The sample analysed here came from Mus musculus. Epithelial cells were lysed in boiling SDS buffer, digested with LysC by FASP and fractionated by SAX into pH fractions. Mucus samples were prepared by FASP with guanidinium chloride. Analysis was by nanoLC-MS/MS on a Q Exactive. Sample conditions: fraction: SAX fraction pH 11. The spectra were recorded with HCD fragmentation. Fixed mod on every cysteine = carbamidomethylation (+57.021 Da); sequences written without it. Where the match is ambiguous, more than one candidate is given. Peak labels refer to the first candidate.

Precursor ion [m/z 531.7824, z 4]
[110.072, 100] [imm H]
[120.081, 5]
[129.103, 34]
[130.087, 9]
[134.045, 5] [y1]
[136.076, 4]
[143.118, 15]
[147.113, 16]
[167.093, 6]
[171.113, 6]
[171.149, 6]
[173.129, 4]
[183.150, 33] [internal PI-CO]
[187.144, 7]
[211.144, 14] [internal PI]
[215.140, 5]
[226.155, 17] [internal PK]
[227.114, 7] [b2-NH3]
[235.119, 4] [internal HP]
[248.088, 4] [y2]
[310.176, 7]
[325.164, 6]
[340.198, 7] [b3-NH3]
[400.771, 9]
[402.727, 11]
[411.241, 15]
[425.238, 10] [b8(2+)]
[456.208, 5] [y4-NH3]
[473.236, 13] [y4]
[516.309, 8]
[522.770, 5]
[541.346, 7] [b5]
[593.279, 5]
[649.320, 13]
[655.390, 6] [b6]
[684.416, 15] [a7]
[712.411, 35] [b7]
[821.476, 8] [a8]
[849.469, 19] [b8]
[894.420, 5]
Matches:
- SRLLANGHPILNNNHPKND 90%
Elemental formula: C90H146N32O28; Mass error: +1.0 ppm; Matched intensity: 61%; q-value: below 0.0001; Protein match: Ceramide synthase 2 (Cers2, Q924Z4); Position in protein: 362-380